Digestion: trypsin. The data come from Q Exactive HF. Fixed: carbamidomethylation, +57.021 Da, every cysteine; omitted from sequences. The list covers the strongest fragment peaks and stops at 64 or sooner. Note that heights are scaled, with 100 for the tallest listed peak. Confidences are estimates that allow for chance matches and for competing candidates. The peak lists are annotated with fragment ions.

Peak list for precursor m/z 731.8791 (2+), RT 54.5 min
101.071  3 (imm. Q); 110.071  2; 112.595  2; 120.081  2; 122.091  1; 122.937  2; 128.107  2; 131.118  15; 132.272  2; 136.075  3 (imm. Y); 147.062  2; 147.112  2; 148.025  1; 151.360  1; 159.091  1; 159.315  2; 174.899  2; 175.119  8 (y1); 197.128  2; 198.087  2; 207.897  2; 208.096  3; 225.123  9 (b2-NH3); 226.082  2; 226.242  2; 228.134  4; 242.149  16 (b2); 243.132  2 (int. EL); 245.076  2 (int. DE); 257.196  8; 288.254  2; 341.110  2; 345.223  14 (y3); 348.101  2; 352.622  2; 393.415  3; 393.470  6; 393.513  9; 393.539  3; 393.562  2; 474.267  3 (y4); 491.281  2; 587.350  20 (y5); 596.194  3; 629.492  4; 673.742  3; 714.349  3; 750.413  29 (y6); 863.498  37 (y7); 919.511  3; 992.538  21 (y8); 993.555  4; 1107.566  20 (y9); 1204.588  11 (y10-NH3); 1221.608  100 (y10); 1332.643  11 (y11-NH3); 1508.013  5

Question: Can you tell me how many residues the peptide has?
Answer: 12 amino acid residues.

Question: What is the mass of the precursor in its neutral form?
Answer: 1461.744 Da [(m/z − 1.00728) × 2].

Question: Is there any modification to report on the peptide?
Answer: No reportable modification.

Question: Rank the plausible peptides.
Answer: IQNDELYLEGIR, confident

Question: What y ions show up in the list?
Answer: y1, y3, y4, y5, y6, y7, y8, y9 and y10.

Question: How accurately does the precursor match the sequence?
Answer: The calculated value is m/z 731.8805, and the resulting error is -1.9 ppm.